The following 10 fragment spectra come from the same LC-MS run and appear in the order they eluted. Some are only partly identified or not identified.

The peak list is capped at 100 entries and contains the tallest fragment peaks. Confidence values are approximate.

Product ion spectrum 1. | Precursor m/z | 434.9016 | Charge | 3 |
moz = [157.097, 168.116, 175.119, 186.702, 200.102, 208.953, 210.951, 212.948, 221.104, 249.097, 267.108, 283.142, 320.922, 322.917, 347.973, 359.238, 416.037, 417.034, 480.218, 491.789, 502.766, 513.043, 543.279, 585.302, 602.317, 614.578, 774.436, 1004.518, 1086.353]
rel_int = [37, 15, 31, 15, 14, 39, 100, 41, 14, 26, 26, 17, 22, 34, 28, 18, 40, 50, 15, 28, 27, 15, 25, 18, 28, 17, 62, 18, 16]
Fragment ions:
b2: 157.097
GAA internal: 200.102
y8++: 502.766
y11++: 602.317
y6: 774.436
y8: 1004.518
Top candidate: VGAATEAE[+57.0215]LKEK
Assignment confidence: less likely
Competing matches: VGAATEAELKE[+57.0215]K (less likely); VGAATEAELK[+57.0215]EK (less likely)
These differ only in where the modification sits.

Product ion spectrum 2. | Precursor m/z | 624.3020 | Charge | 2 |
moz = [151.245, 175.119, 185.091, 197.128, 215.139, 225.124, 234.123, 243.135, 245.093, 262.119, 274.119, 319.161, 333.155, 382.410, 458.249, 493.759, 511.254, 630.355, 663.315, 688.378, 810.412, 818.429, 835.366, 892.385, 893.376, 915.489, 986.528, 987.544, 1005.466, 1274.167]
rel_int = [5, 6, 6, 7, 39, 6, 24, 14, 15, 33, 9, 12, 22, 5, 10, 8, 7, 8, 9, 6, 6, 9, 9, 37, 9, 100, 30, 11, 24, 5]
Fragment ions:
a2: 215.139
b2-H2O: 225.124
b2: 243.135
y3: 319.161
y6: 663.315
y8: 835.366
y9: 892.385
y10: 1005.466
Top candidate: EILGGDGC[+71.0371]IGKD
Assignment confidence: about even

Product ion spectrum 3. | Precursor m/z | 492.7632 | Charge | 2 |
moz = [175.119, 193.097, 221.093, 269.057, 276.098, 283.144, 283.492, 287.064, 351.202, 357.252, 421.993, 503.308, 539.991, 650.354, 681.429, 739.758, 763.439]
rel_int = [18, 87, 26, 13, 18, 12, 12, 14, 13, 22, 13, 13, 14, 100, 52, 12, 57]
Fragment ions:
a2: 193.097
b2: 221.093
y3: 351.202
y6: 650.354
y7: 763.439
Top candidate: GYIGLEGFK with an M+1 precursor
Assignment confidence: about even

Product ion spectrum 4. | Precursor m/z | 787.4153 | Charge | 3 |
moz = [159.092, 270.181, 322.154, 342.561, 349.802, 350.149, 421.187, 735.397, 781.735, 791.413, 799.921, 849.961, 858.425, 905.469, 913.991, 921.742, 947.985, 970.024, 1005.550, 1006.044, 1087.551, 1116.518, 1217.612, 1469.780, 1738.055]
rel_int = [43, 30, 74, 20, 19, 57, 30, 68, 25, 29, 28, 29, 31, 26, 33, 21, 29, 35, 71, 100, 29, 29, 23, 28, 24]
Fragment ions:
imm(W): 159.092
a2: 322.154
b2: 350.149
b3: 421.187
y13++: 735.397
y14-NH3++: 791.413
y14++: 799.921
y17++: 970.024
y18++: 1005.550
y18++ M+1: 1006.044
y13: 1469.780
Top candidate: WYALQVEPGKENEAKENLLK with an M+1 precursor
Assignment confidence: about even

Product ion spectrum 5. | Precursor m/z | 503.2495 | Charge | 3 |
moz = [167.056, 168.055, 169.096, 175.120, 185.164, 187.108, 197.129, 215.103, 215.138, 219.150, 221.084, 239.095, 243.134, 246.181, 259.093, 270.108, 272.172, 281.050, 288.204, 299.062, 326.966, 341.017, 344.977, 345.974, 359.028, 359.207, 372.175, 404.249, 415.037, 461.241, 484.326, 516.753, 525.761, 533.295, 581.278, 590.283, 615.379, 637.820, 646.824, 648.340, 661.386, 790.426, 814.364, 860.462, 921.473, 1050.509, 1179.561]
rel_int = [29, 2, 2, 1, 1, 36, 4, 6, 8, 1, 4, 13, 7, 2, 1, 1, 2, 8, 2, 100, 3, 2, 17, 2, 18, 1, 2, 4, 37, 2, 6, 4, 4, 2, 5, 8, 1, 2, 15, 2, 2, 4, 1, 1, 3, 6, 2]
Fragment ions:
a2: 187.108
b2: 215.103
y2: 246.181
IEE internal: 372.175
y4: 404.249
y8++: 461.241
y9-H2O++: 516.753
y9++: 525.761
y5: 533.295
y10-H2O++: 581.278
y10++: 590.283
y11-H2O++: 637.820
y11++: 646.824
y6: 661.386
y7: 790.426
y8: 921.473
y9: 1050.509
y10: 1179.561
Top candidate: DVIEEMEKETGVK with an M+1 precursor
Assignment confidence: almost certain
Order taken from the database: D1-V2, T10-G11, V12-K13

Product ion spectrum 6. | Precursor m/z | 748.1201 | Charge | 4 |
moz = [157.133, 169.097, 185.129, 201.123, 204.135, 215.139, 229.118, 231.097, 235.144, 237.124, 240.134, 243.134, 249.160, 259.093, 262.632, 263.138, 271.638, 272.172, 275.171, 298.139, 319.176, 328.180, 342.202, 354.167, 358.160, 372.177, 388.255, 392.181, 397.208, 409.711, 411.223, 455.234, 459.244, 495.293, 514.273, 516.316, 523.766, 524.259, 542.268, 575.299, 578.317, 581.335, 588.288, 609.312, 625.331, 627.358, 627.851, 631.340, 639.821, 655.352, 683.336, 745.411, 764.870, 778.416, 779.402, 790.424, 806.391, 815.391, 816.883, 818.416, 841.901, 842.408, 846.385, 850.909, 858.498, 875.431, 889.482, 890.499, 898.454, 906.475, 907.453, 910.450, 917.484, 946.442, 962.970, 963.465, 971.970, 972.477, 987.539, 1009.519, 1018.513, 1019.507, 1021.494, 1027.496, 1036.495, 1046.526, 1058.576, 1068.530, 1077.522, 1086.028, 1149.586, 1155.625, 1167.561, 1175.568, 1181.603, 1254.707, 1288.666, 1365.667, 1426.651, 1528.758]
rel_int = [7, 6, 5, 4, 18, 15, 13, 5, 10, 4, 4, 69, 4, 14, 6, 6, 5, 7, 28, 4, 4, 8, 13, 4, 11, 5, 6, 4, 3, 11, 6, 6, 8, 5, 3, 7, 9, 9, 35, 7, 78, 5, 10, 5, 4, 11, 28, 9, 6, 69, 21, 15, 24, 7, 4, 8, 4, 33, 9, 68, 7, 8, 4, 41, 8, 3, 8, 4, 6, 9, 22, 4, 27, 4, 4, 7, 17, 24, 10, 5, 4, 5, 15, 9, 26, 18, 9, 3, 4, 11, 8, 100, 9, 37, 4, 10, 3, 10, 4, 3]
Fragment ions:
LA-CO internal: 157.133
LA internal: 185.129
SL internal: 201.123
y2: 204.135
EL-CO internal: 215.139
VE internal: 229.118
EE-CO internal: 231.097
YV-CO internal: 235.144
EL internal: 243.134
EE internal: 259.093
b5-H2O++: 262.632
YV internal: 263.138
b5++: 271.638
y3: 275.171
b6-H2O++: 319.176
b6++: 328.180
EEL-H2O internal: 354.167
VEE internal: 358.160
EEL internal: 372.177
y4: 388.255
YVE internal: 392.181
b7++: 409.711
b4: 455.234
b8++: 459.244
a5: 514.273
y5: 516.316
b9++: 523.766
b5-H2O: 524.259
b5: 542.268
y10++: 575.299
b10++: 588.288
a6: 627.358
y6: 631.340
y11++: 639.821
b6: 655.352
y12++: 683.336
y13++: 764.870
y7: 778.416
a7: 790.424
y14-H2O++: 806.391
y14++: 815.391
b7: 818.416
y15-H2O++: 841.901
y15-H2O++ M+1: 842.408
y15++: 850.909
y16-H2O++: 898.454
y8: 906.475
y16++: 907.453
b8: 917.484
y17-H2O++: 962.970
y17-NH3++: 963.465
y17++: 971.970
y17++ M+1: 972.477
y9: 1021.494
y18-H2O++: 1027.496
y18++: 1036.495
b9: 1046.526
y19-NH3++: 1077.522
y19++: 1086.028
y10: 1149.586
y20++: 1167.561
b10: 1175.568
y12: 1365.667
Top candidate: RSPNSLYVEELATYSEKDQFDQIAGK with an M+1 precursor
Assignment confidence: almost certain
Order taken from the database: R1-N4, G25-K26

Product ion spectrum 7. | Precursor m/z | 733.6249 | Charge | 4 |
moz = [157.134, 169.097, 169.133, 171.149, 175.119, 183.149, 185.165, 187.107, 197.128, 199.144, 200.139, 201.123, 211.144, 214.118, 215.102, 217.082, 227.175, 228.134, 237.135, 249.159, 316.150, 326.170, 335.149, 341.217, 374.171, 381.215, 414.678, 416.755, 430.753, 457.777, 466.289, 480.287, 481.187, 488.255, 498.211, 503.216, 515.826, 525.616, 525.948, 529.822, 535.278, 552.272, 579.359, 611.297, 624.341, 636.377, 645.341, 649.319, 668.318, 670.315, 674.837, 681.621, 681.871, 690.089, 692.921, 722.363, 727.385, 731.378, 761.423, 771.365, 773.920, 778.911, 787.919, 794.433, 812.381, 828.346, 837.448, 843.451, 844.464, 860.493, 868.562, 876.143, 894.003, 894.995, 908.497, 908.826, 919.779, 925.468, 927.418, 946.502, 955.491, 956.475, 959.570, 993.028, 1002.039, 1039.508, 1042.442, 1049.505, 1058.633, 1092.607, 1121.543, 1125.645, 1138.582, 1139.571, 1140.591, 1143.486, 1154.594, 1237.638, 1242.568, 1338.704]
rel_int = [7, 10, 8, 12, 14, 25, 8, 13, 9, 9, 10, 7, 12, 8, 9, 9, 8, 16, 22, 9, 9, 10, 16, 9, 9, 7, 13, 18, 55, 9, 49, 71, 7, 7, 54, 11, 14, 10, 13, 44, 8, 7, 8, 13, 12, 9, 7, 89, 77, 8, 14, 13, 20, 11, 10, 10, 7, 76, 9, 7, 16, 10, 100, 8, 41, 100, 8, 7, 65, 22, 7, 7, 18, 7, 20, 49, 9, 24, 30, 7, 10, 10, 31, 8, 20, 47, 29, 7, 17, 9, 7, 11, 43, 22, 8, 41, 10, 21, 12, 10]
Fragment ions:
y1: 175.119
b2: 237.135
VTD internal: 316.150
y2: 335.149
y6++: 414.678
y3-NH3: 481.187
y3: 498.211
b14+++: 525.616
b14+++ M+1: 525.948
y4: 611.297
y5: 668.318
b12++: 674.837
b13-H2O++: 722.363
b13++: 731.378
b14-H2O++: 778.911
b14++: 787.919
y6: 828.346
b15++: 844.464
b16++: 894.003
y7: 927.418
b8-H2O: 946.502
b18-H2O++: 993.028
b18++: 1002.039
y8: 1042.442
y9: 1143.486
y10: 1242.568
Top candidate: VHGLEHKYPDTALLLVTDVC[+57.0215]GIYC[+57.0215]R with an M+2 precursor
Assignment confidence: almost certain
Order taken from the database: V1-H2, G3-A12

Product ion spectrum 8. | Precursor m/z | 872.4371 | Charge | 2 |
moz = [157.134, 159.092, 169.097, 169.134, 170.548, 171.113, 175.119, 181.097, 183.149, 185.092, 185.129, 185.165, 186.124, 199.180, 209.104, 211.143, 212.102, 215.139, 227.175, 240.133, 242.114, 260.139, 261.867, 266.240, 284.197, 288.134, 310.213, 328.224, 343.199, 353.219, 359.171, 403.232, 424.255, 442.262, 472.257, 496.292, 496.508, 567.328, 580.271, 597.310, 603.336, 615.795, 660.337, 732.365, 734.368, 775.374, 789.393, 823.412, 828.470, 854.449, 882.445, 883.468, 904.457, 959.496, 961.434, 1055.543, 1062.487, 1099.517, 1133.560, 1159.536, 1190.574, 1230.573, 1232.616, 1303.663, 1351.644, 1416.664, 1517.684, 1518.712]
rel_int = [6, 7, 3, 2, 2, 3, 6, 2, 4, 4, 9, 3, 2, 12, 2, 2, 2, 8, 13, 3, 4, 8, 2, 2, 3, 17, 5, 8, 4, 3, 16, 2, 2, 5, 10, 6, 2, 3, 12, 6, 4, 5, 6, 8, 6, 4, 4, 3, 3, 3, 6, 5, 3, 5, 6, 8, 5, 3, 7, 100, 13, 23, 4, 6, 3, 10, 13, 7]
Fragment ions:
imm(W): 159.092
AP internal: 169.097
AV internal: 171.113
y1: 175.119
a2: 199.180
IT internal: 215.139
b2: 227.175
TW-CO internal: 260.139
TW internal: 288.134
b3-H2O: 310.213
b3: 328.224
TWA internal: 359.171
y3: 403.232
ITWA internal: 472.257
b4-H2O: 496.292
b5-H2O: 567.328
y9++: 580.271
y10++: 615.795
y5: 660.337
y7: 961.434
y8: 1062.487
y9: 1159.536
y10: 1230.573
y11: 1416.664
y12: 1517.684
Top candidate: LITWAPTWDE[+57.0215]AVER
Assignment confidence: more likely than not

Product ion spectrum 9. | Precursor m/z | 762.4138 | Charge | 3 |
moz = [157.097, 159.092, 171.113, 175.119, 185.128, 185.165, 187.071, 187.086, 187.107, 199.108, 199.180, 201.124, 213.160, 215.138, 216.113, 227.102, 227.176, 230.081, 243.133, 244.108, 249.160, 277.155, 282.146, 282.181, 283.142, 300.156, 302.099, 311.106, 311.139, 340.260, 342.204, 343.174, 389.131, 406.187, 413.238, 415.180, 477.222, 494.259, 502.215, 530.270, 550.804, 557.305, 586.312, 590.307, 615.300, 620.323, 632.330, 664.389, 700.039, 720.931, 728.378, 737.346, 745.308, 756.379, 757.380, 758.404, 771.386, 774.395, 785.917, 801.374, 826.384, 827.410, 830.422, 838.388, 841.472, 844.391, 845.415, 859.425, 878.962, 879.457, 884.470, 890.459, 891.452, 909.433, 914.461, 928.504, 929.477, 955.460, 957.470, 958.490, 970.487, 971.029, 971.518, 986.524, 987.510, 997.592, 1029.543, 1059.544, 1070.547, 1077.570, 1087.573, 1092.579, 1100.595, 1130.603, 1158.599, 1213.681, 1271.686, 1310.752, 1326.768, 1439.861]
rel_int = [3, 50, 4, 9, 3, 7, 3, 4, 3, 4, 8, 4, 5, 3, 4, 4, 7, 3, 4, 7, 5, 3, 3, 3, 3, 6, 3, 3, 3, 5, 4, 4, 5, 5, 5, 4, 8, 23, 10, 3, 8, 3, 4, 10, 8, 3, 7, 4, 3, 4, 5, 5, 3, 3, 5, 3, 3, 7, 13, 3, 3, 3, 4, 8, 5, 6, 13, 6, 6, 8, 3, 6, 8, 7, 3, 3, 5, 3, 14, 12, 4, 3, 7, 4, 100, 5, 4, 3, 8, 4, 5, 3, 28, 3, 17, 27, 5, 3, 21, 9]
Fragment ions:
b2: 157.097
imm(W): 159.092
y1: 175.119
AL internal: 185.128
DA internal: 187.071
PE-CO internal: 199.108
LI-CO internal: 199.180
GW-CO internal: 216.113
PE internal: 227.102
LI internal: 227.176
GW internal: 244.108
DAL internal: 300.156
DDA internal: 302.099
LII internal: 340.260
b3: 343.174
SDDA internal: 389.131
DALI internal: 413.238
DDAL internal: 415.180
y8++: 494.259
y9++: 550.804
b8-H2O: 826.384
b8: 844.391
y7: 890.459
a9: 929.477
b9: 957.470
y8-NH3: 970.487
y17++: 971.029
y8: 987.510
b10: 1070.547
y19++: 1092.579
y9: 1100.595
y10: 1213.681
y11: 1326.768
y12: 1439.861
Top candidate: VGWSDDALIIILPESEEKIR with an M+2 precursor
Assignment confidence: almost certain
Order taken from the database: S4-L8, E14-I19

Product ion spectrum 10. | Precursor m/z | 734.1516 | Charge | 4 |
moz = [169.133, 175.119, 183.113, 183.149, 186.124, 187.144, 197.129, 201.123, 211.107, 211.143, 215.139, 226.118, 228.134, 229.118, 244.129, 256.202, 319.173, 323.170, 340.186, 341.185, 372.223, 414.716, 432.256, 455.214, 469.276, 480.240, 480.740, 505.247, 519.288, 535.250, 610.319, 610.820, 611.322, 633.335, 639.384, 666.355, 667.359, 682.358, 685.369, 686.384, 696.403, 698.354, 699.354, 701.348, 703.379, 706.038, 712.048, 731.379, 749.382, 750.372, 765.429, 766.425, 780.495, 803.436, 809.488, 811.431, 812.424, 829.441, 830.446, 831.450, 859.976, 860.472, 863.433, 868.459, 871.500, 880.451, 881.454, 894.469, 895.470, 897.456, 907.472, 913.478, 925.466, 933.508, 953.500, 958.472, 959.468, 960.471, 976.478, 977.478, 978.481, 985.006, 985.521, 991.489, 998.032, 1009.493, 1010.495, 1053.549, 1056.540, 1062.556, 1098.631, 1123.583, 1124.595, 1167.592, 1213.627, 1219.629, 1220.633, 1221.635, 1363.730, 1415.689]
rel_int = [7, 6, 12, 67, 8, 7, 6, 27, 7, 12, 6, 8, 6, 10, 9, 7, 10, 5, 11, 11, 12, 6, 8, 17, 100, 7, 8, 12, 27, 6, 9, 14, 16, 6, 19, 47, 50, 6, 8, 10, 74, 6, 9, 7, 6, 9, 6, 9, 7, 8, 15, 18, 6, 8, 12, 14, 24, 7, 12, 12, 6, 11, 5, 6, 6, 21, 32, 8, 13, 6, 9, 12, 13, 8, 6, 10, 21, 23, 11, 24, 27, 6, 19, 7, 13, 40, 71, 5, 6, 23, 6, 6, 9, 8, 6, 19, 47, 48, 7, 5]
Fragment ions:
b2: 186.124
LGG internal: 228.134
PPQ internal: 323.170
y3: 372.223
y4: 469.276
y6: 639.384
PIQYAL internal: 686.384
y7: 696.403
b14++: 803.436
y8: 809.488
b15++: 859.976
b15++ M+1: 860.472
b8: 871.500
b16++: 933.508
b17++: 998.032
b18-H2O++: 1053.549
b18++: 1062.556
b10: 1098.631
Top candidate: GKPIQYALNLTYKDIFEELGGLPPQK with an M+1 precursor
Assignment confidence: highly likely
Order taken from the database: G1-K2, P3-L8, N9-L10, T11-D14, G21-L22, P24-K26

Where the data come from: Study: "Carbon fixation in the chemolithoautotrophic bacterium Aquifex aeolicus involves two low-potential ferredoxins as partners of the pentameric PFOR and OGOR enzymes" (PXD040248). Biological source: Aquifex aeolicus. The sample: strain: VF5; material: cells; medium: SME mineral medium with H2/CO2 and thiosulfate; time: late exponential phase; extract: soluble fraction. Digestion enzyme: trypsin. Acquisition: HCD on Q Exactive.